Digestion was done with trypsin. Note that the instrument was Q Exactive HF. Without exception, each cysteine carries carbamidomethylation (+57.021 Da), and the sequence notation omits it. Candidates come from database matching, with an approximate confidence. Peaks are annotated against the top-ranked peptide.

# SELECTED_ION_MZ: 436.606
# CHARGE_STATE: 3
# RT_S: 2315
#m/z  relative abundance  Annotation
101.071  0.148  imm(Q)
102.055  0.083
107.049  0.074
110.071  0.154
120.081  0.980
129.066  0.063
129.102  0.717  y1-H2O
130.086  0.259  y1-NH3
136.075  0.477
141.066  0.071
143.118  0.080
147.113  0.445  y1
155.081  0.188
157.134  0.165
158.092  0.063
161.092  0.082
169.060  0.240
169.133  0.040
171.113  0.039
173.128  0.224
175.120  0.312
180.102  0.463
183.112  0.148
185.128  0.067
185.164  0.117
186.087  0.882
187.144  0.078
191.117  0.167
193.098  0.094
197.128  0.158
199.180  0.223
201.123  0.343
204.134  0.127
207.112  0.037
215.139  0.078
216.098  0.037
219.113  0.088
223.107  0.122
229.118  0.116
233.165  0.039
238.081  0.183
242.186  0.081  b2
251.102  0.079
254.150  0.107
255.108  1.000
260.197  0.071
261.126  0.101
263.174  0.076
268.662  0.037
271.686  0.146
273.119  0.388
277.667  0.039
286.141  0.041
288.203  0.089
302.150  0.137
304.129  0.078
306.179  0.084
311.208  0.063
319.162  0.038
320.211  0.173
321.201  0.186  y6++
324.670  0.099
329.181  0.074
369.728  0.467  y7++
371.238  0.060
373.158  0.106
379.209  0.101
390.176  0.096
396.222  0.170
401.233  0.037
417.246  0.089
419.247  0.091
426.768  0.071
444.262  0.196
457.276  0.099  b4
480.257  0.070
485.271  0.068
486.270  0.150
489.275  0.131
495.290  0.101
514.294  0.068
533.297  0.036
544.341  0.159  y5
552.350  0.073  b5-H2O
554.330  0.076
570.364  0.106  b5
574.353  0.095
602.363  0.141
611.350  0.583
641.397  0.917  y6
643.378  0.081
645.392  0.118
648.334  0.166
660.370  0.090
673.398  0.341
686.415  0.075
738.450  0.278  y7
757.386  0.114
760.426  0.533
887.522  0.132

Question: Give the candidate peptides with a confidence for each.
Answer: LKQSLPPGLQVK
Conf.: 99%

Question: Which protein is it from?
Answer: Large ribosomal subunit protein eL38 (100118041, A0A7M7LV11), residues 56 to 67.

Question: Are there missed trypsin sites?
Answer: 1 altogether: after K2.

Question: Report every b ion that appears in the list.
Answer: b2, b4 and b5.

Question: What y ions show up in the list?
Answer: y1, y5, y6 and y7.